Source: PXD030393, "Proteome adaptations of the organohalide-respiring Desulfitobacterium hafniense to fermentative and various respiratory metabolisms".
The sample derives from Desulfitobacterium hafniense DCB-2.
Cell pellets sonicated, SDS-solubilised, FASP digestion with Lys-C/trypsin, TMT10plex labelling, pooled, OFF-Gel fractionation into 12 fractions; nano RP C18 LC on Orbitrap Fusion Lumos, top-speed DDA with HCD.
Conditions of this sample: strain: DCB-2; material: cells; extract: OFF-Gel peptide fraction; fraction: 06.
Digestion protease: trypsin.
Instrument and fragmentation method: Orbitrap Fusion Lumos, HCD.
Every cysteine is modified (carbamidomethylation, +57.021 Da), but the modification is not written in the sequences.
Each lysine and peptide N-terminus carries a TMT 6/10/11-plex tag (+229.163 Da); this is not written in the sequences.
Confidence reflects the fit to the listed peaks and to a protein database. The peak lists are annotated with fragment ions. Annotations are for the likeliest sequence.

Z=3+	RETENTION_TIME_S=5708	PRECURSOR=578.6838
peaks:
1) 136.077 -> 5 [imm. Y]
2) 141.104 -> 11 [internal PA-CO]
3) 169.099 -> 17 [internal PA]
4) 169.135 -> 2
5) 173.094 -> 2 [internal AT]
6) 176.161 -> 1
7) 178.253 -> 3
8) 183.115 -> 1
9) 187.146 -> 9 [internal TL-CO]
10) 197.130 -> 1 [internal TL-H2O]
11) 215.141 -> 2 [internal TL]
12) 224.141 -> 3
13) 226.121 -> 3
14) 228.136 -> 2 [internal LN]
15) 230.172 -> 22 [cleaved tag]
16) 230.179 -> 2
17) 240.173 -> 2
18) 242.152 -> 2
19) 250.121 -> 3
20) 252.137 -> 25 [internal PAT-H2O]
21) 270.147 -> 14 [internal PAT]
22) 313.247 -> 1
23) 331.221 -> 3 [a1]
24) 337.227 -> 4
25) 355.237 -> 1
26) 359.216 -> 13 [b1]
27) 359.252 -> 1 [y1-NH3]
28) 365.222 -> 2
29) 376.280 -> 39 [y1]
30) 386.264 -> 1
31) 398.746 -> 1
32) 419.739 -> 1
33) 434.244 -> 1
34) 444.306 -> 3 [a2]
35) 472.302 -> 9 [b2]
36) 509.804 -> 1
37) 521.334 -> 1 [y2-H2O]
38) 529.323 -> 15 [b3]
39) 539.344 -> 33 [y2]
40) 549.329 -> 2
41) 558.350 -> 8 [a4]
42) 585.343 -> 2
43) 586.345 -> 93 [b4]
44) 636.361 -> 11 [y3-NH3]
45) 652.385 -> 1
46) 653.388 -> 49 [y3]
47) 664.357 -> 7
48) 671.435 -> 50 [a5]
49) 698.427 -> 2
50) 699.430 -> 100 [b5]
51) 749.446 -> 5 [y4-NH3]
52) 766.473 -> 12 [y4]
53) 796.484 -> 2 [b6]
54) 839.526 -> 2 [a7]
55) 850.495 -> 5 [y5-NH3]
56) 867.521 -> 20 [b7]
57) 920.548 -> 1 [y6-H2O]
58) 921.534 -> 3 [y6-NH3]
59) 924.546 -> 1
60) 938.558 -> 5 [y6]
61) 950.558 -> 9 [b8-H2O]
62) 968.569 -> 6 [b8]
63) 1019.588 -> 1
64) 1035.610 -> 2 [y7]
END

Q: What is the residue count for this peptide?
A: Peptide length = 12 residues.

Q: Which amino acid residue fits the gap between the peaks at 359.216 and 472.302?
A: Peak-to-peak difference 113.086; matches leucine or isoleucine (L/I), residue mass 113.084.

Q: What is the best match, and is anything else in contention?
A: ELGGIPATLNYK - 99%